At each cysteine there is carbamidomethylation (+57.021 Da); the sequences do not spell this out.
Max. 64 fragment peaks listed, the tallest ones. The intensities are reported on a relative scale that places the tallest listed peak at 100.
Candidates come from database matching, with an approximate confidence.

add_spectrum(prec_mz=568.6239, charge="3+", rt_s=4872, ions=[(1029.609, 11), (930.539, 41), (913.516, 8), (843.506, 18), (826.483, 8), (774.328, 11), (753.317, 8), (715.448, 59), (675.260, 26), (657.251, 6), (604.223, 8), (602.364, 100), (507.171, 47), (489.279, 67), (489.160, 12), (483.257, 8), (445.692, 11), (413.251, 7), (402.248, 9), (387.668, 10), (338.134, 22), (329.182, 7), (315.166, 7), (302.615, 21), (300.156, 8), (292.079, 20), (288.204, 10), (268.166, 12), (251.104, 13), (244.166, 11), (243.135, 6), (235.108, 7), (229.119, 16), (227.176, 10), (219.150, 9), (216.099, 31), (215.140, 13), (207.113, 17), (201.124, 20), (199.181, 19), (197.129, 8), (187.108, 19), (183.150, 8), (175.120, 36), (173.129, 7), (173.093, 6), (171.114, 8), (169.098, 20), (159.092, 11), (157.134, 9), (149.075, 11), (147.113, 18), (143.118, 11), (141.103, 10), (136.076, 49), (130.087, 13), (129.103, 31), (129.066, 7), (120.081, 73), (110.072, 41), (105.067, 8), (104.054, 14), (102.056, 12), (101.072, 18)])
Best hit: MCSQPAVSQLLSNIR (almost certain, 99%)
Modified residues: only the fixed ones | Molecular formula: C70H122N22O23S2 | Theoretical neutral mass: 1702.8495 Da | Intensity explained: 60% | Bond coverage: 12 of 14 | Species: Homo sapiens | Measured neutral mass: 1702.850 Da | Residues the ladder does not order: M1-C2, S3-Q4
Matched peaks: 175.120 (y_1) | 288.204 (y_2) | 402.248 (y_3) | 489.279 (y_4) | 602.364 (y_5) | 715.448 (y_6) | 843.506 (y_7) | 930.539 (y_8) | 1029.609 (y_9) | 292.079 (b_2) | 507.171 (b_4) | 604.223 (b_5) | 675.260 (b_6) | 774.328 (b_7) | 826.483 (y_7-NH3) | 413.251 (y_7-H2O^2) | 913.516 (y_8-NH3) | 489.160 (b_4-H2O) | 657.251 (b_6-H2O) | 141.103 (PA-CO internal) | 143.118 (AV-CO internal) | 169.098 (PA internal) | 171.114 (AV internal) | 173.129 (LS-CO internal) | 187.108 (VS internal) | 199.181 (LL-CO internal) | 201.124 (LS internal) | 216.099 (SQ internal) | 227.176 (LL internal) | 268.166 (PAV internal) | 315.166 (VSQ internal) | 329.182 (SQL internal) | 483.257 (PAVSQ internal) | 101.072 (immonium Q) | 104.054 (immonium M)

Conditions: The biological material was derived from Homo sapiens. Sample details: material: bladder tissue; method: LC-MS/MS, Q Exactive HF. Protein digestion was performed with trypsin. MS2 fragmentation method: HCD.